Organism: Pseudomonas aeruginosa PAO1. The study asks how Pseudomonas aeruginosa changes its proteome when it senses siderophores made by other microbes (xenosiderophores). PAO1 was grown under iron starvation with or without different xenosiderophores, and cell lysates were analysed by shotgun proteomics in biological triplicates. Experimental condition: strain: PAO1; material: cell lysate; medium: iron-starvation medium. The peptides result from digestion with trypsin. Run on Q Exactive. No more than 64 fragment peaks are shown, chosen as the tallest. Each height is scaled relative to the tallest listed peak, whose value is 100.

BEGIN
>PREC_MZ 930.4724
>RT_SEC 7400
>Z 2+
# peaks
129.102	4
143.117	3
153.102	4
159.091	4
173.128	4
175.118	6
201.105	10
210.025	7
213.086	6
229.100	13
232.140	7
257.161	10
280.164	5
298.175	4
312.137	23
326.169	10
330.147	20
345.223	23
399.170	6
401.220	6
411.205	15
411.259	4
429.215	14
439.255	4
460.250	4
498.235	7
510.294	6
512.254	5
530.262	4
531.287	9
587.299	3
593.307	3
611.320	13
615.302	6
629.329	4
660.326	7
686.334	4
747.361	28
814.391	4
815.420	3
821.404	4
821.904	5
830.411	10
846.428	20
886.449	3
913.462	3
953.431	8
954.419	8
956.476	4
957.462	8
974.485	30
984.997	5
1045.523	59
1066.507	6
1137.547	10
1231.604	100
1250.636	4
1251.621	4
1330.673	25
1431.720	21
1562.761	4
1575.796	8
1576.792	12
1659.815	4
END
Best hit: LSPMTVWAQVSEADIGR - 0.99
PTMs: none
Molecular formula: C81H130N22O26S
Calculated mass: 1858.9247 Da
Intensity explained: 77%
Backbone bonds with an ion: 15 of 16
Observed mass: 1858.930 Da
Order not shown by the fragments: L1-S2
Annotated peaks: {"y1": 175.118, "y2": 232.140, "y3": 345.223, "y4": 460.250, "y5": 531.287, "y6": 660.326, "y7": 747.361, "y8": 846.428, "y9": 974.485, "y10": 1045.523, "y11": 1231.604, "y12": 1330.673, "y13": 1431.720, "y14": 1562.761, "y15": 1659.815, "y15++": 830.411, "b3": 298.175, "b4": 429.215, "b5": 530.262, "b6": 629.329, "b8": 886.449, "y9-H2O": 956.476, "y9-NH3": 957.462, "y15-H2O++": 821.404, "y15-NH3++": 821.904, "b3-H2O": 280.164, "b4-H2O": 411.205, "b5-H2O": 512.254, "b6-H2O": 611.320, "a2": 173.128, "a4": 401.220, "int(PM-CO)": 201.105, "int(PM)": 229.100, "int(PMT-H2O)": 312.137, "int(PMT)": 330.147, "int(PMTVWA)": 686.334, "immonium W": 159.091}